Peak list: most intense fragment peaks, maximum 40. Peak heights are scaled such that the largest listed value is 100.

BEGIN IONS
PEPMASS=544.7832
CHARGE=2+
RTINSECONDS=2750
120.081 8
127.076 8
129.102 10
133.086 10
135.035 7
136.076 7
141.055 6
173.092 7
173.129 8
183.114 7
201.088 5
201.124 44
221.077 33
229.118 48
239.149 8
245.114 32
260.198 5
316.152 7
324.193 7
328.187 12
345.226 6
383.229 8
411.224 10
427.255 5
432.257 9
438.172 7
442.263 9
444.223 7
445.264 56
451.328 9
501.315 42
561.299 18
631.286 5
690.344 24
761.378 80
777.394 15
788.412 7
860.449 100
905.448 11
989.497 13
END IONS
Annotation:
internal AE-CO	173.09
internal AE	201.09
a2	201.12
b2	229.12
b3	328.19
y3	345.23
y4	432.26
y5	561.30
y6	690.34
y7	761.38
y8	860.45
y9	989.50
Matches:
#1 VEVAEESGRL, 0.99
Mods: none; Molecular formula: C45H77N13O18; Calculated mass: 1087.5510 Da; Matched intensity: 51%; Backbone bonds with an ion: 7 of 9; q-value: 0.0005; Protein match: Thioredoxin domain-containing protein 15 (TXNDC15, Q96J42); Location: 33-42; Taxon: Homo sapiens

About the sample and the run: The sample analysed here came from Homo sapiens. Note that the peptides were measured with no protease digestion. The instrument was Orbitrap Ascend.